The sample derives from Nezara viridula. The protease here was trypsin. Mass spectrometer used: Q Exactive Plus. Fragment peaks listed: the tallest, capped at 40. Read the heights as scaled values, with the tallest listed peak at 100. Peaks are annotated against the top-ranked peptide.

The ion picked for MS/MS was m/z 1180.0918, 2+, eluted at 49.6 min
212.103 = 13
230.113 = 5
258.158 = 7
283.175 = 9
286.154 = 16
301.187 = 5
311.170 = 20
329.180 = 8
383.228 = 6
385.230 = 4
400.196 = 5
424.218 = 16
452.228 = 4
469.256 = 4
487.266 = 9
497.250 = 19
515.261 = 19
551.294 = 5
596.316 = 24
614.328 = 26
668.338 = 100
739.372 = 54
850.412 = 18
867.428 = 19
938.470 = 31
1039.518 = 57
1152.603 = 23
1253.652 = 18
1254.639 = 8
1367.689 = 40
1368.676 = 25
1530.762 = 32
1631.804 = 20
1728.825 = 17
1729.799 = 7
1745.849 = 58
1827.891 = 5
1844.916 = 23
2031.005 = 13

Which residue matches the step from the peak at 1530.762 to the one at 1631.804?
The gap comes to 101.042. The residue that fits is threonine (T), residue mass 101.048.

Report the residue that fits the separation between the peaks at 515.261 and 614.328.
The observed gap, 99.067, agrees with the residue mass of valine (V), 99.068.

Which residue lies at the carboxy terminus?
That is lysine (K).

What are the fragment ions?
668.338 (y6), 1745.849 (y16), 1039.518 (y10), 739.372 (y7), 1367.689 (y13), 1530.762 (y14), 938.470 (y9), 614.328 (b6), 596.316 (b6-H2O), 1844.916 (y17), 1152.603 (y11), 311.170 (b4-H2O), 1631.804 (y15), 515.261 (b5), 867.428 (y8), 497.250 (b5-H2O), 1253.652 (y12), 850.412 (y8-NH3), 1728.825 (y16-NH3), 424.218 (y4), 286.154 (int VW), 212.103 (b3-H2O), 2031.005 (y18), 487.266 (a5), 329.180 (b4), 258.158 (int VW-CO), 230.113 (b3), 1827.891 (y17-NH3), 301.187 (a4), 400.196 (int WVN)

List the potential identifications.
1) AGTVWVNTYNTITAQAPFGGYK | near certain

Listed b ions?
b3, b4, b5 and b6.

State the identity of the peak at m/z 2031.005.
m/z: 2031.005 | Ion: y18 | Description: the last 18 residues (WVNTYNTITAQAPFGGYK), charge 1+

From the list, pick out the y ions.
y4, y6, y7, y8, y9, y10, y11, y12, y13, y14, y15, y16, y17 and y18.

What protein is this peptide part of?
Aldehyde dehydrogenase domain-containing protein (NEZAVI_LOCUS14082, A0A9P0HQM2), residues 907 to 928.